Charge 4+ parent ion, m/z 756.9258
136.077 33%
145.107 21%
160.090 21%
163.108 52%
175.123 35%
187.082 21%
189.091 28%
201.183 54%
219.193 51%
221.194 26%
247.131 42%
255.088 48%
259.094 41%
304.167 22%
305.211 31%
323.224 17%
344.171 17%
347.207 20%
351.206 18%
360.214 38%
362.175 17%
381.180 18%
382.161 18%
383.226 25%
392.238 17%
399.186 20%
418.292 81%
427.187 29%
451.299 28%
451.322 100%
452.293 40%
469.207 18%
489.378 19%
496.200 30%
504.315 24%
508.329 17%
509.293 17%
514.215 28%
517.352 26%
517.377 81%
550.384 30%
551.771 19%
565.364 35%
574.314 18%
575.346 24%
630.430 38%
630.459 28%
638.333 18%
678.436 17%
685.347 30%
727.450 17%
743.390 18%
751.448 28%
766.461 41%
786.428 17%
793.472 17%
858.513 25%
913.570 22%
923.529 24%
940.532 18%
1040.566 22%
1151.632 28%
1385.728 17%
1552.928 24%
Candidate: (+304.21)-FLLDK(+304.21)LDVYESAVGDSNVK(+304.21)
Match confidence: high, 98%
Other possibilities: nothing close
Modified residues: an iTRAQ 8-plex tag on the N-terminus, an iTRAQ 8-plex tag on K5 and an iTRAQ 8-plex tag on K19 | Molecular formula: C116[13C]21H222N31[15N]3O41 | Calculated monoisotopic mass: 3023.6947 Da | Precursor mass error: -6.8 ppm | Intensity explained: 20% | Backbone bonds with an ion: 9 of 18 | Order not fixed by the main ion series: F1-L2, K5-D7, E10-D15, S16-N17
Ions assigned:
* 136.077 = Y immonium
* 305.211 = tag ion
* 451.322 = y1
* 550.384 = y2
* 565.364 = b2
* 678.436 = b3
* 727.450 = b7^2
* 751.448 = y4
* 786.428 = y12^2
* 793.472 = b4
* 858.513 = b9^2
* 1552.928 = b8

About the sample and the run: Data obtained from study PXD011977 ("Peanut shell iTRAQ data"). Material from Arachis hypogaea was analysed. Sample details: run type: fraction series; material: shell; extract: high-pH reversed-phase peptide fraction; itraq channels: mixed treatment conditions. The digest was prepared with trypsin. What were the spectra measured on? TripleTOF 5600.